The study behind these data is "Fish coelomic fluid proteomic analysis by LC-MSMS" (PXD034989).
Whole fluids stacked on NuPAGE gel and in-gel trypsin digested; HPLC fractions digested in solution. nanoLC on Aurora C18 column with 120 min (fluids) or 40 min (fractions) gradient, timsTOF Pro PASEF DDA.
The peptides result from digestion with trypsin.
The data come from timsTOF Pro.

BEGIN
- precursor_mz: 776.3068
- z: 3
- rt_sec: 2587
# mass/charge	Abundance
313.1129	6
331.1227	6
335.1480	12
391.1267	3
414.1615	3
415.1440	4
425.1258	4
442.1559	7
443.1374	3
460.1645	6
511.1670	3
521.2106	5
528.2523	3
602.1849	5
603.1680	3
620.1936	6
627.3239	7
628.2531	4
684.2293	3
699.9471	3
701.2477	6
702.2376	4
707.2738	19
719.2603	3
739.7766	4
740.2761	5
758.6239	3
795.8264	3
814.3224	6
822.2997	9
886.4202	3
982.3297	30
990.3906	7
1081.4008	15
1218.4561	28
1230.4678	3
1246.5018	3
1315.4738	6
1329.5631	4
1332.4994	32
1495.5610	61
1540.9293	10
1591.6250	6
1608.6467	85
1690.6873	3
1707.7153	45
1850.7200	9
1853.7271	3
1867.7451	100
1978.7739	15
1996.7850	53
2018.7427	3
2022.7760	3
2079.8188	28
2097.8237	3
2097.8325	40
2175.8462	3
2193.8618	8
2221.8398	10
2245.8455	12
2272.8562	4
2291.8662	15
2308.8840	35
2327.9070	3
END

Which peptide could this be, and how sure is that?
DNTEC[+57.0215]VLYNHVC[+57.0215]DGEADC[+57.0215]R
ID confidence: 99%
Runners-up: none

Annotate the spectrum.
313.1129: b3-H2O; 331.1227: b3; 335.1480: y2; 391.1267: int. TEC[+57.0215]; 442.1559: b4-H2O; 443.1374: b4-NH3; 460.1645: b4; 521.2106: y4; 528.2523: int. LYNH; 602.1849: b5-H2O; 603.1680: b5-NH3; 620.1936: b5; 699.9471: y17 3+; 701.2477: b6-H2O; 702.2376: b6-NH3; 707.2738: y6; 719.2603: b6; 739.7766: y12-NH3 2+; 740.2761: y12-NH3 2+ M+1; 795.8264: y13-H2O 2+; 822.2997: y7; 982.3297: y8; 990.3906: y16-NH3 2+; 1081.4008: y9; 1218.4561: y10; 1246.5018: b10; 1315.4738: y11-NH3; 1332.4994: y11; 1495.5610: y12; 1591.6250: y13-NH3; 1608.6467: y13; 1690.6873: y14-NH3; 1707.7153: y14; 1850.7200: y15-NH3; 1867.7451: y15; 1978.7739: y16-H2O; 1996.7850: y16; 2079.8188: y17-H2O; 2097.8325: y17; 2193.8618: y18-H2O